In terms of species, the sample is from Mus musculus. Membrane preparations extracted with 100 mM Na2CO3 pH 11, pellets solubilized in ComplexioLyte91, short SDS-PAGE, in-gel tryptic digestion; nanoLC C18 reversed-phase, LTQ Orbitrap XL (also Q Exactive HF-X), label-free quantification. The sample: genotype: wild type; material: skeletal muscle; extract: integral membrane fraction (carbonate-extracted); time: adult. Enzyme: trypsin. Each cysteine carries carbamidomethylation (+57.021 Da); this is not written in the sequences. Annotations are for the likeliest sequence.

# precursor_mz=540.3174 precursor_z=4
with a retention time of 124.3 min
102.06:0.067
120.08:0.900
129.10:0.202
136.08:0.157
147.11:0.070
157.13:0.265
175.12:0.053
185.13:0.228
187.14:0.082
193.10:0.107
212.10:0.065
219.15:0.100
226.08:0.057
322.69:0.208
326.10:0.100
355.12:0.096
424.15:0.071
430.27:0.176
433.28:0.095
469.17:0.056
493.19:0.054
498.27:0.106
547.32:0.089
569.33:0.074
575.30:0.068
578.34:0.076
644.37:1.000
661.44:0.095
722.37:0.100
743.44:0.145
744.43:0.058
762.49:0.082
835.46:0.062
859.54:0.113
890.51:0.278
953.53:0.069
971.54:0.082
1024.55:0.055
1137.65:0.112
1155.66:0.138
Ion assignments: 147.11 y1 +K | 433.28 y4 +TGK | 547.32 y5 +N | 644.37 y6 +P | 322.69 y6++ | 743.44 y7 +V | 890.51 y8 +F | 185.13 b2 +LA | 1155.66 b11 | 578.34 b11++ | 129.10 y1-H2O | 1137.65 b11-H2O | 569.33 b11-H2O++ | 157.13 a2 | 212.10 int(PN) | 498.27 int(PNTGK) | 102.06 imm. E | 120.08 imm. F
Best hit: LAEGLKLTLDTIFVPNTGKK - 0.90
Theoretical neutral mass: 2157.2409 Da
Precursor mass error: -0.2 ppm
Backbone bonds with an ion: 8 of 19
Protein's organism: Mus musculus
Measured neutral mass: 2157.240 Da